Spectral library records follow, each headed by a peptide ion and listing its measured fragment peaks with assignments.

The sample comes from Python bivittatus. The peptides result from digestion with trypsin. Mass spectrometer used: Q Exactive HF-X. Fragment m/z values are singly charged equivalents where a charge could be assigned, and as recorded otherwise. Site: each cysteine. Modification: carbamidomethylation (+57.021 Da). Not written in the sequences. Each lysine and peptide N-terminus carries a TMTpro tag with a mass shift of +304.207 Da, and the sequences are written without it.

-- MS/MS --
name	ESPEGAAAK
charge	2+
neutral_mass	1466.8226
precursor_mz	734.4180
(110.072 4)
(175.119 5)
(230.170 10)
(232.177 3)
(233.180 7)
(305.214 8) [tag ion]
(323.225 3)
(388.288 3)
(406.263 2) [a1]
(420.242 2)
(434.257 17) [b1]
(451.320 16) [y1]
(493.294 2) [a2]
(508.342 5)
(521.289 14) [b2]
(522.357 9) [y2]
(548.373 3)
(593.394 9) [y3]
(664.431 2) [y4]
(721.453 9) [y5]
(747.384 7) [b4]
(804.406 4) [b5]
(847.445 3) [a6]
(875.444 8) [b6]
(946.480 8) [b7]
(947.547 15) [y7]
(1017.517 7) [b8]
(1034.581 11) [y8]
(1163.620 3)
(1200.576 2)
(1204.589 7)
(1235.653 3)
(1238.663 3)
(1289.675 4)
(1294.696 2)
(1306.691 40)
(1311.707 57)
(1360.714 10)
(1449.818 4)
(1467.828 100) [p]
How sure: confident, 99%

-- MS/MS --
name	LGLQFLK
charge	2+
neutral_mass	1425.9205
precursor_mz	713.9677
(110.072 19)
(120.081 16) [immonium F]
(159.092 5)
(175.119 5)
(205.097 6)
(230.170 22)
(233.180 9)
(292.129 7)
(305.214 24) [tag ion]
(323.225 15)
(388.288 5)
(390.304 14) [a1]
(418.299 33) [b1]
(451.320 41) [y1]
(452.283 11)
(475.320 17) [b2]
(560.409 8) [a3]
(564.404 20) [y2]
(588.404 22) [b3]
(589.341 13)
(704.368 71)
(711.473 21) [y3]
(716.463 31) [b4]
(734.399 6)
(823.442 20)
(835.537 5) [a5]
(839.532 10) [y4]
(851.437 30)
(863.532 24) [b5]
(952.617 5) [y5]
(964.523 5)
(976.615 18) [b6]
(1009.637 20) [y6]
(1021.544 6)
(1122.722 7)
(1197.766 8)
(1248.768 5)
(1265.790 55)
(1270.806 100)
(1426.928 100) [p]
How sure: confident, 99%

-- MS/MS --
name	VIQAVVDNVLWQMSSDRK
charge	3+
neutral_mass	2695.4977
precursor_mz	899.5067
(110.072 9)
(120.081 9)
(159.092 5) [immonium W]
(175.119 5)
(230.170 10)
(233.181 6)
(288.203 4)
(304.214 6) [y2 2+]
(305.214 14) [tag ion]
(323.226 10)
(376.288 8) [a1]
(388.288 4)
(404.283 26) [b1]
(408.268 7)
(451.321 18) [y1]
(517.367 8) [b2]
(621.871 5)
(645.424 5) [b3]
(716.463 13) [b4]
(728.392 3)
(815.530 5) [b5]
(1027.551 9) [y6]
(1029.627 9) [b7]
(1133.605 4)
(1155.611 10) [y7]
(1234.674 6)
(1242.734 3) [b9]
(1262.185 4)
(1341.687 15) [y8]
(1454.768 15) [y9]
(1513.764 4)
(1667.884 9) [y11]
(1782.910 6) [y12]
(1982.051 11)
(2293.222 9) [y17]
(2387.231 4)
(2537.368 33)
(2541.380 56)
(2679.479 6)
(2696.501 100) [p]
How sure: confident, 99%

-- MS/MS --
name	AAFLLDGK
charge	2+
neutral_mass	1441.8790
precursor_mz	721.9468
(110.072 48)
(120.081 75) [immonium F]
(136.076 14)
(165.102 10)
(175.119 14)
(187.144 11)
(227.103 16)
(230.170 64)
(233.180 27)
(305.214 60) [tag ion]
(323.225 95)
(348.257 16) [a1]
(374.236 19)
(376.252 56) [b1]
(388.289 18)
(418.296 13)
(437.250 12)
(447.289 45) [b2]
(451.320 80) [y1]
(465.245 63)
(475.218 10)
(508.342 91) [y2]
(534.358 9)
(547.340 10)
(566.363 14) [a3]
(594.357 56) [b3]
(616.364 10)
(623.369 33) [y3]
(634.374 14)
(707.441 47) [b4]
(736.453 27) [y4]
(746.435 11)
(792.390 9)
(820.526 22) [b5]
(849.537 18) [y5]
(935.552 49) [b6]
(996.604 15) [y6]
(1067.644 15) [y7]
(1281.750 54)
(1286.765 100)
How sure: confident, 99%

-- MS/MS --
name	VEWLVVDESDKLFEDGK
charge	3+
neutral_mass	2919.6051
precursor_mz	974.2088
(110.072 18)
(120.081 13) [immonium F]
(136.076 11)
(175.119 9)
(230.170 20)
(233.181 10)
(272.172 9)
(305.215 22) [tag ion]
(323.225 15)
(376.288 6) [a1]
(388.288 12)
(404.283 18) [b1]
(418.299 9)
(451.320 54) [y1]
(508.342 23) [y2]
(533.326 17) [b2]
(550.389 8)
(580.363 25)
(693.447 8)
(719.404 11) [b3]
(752.411 7) [y4]
(780.477 9)
(832.488 17) [b4]
(867.512 7)
(871.105 10)
(898.451 7)
(899.480 17) [y5]
(931.556 10) [b5]
(946.007 7) [y11 2+]
(1011.568 11) [b12 2+]
(1030.620 8) [b6]
(1041.574 9)
(1145.651 9) [b7]
(1444.865 16) [y7]
(1971.971 8)
(2407.219 36)
(2413.273 19) [b15]
(2759.478 70)
(2764.487 46)
(2919.611 100)
How sure: confident, 99%

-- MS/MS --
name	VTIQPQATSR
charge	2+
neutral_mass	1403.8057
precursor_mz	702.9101
(115.087 2)
(158.092 2) [y1-NH3]
(175.119 7) [y1]
(226.119 7)
(230.170 5)
(233.180 2)
(245.124 2) [y2-NH3]
(297.156 5) [internal PQA]
(305.214 6) [tag ion]
(337.150 2)
(376.288 7) [a1]
(380.193 2)
(398.203 2) [internal PQAT]
(404.283 10) [b1]
(434.236 2) [y4]
(505.330 7) [b2]
(599.315 3)
(618.415 6) [b3]
(642.320 6) [y6-NH3]
(659.347 9) [y6]
(718.478 2) [a4]
(746.473 15) [b4]
(770.379 2) [y7-NH3]
(787.406 4) [y7]
(900.490 4) [y8]
(1001.537 15) [y9]
(1100.608 3)
(1172.639 3)
(1175.650 5)
(1183.636 2)
(1199.648 4)
(1205.666 7)
(1226.653 6)
(1231.668 16)
(1243.675 48)
(1249.694 100)
(1276.689 10)
(1360.788 2)
(1386.799 2)
(1404.812 46) [p]
How sure: confident, 99%